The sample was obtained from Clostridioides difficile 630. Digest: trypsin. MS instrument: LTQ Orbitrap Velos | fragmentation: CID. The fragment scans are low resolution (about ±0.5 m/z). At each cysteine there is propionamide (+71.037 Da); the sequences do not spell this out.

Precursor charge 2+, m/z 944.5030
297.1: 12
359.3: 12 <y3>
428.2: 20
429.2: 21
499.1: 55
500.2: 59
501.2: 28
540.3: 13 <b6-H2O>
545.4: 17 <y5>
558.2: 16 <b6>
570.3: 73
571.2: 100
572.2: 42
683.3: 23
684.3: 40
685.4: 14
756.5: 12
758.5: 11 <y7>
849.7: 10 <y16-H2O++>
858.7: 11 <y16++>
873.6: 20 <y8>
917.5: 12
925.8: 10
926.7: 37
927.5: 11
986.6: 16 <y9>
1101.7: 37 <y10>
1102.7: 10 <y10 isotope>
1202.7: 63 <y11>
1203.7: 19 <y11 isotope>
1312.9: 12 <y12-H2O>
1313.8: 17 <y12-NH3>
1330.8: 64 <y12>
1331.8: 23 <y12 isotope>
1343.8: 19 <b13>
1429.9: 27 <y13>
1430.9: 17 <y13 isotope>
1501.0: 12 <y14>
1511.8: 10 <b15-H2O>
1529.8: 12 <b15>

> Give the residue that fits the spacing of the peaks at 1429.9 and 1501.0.
With a residue mass of 71.0, alanine (A) matches the gap of 71.1.

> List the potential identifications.
TASQAVQTDLDNVSVLVK
Estimated probability: 99%

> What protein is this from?
Hemagglutinin/adhesin cwpV (cwpV, Q188W0), residues 717 to 734.

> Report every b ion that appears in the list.
b6, b13 and b15.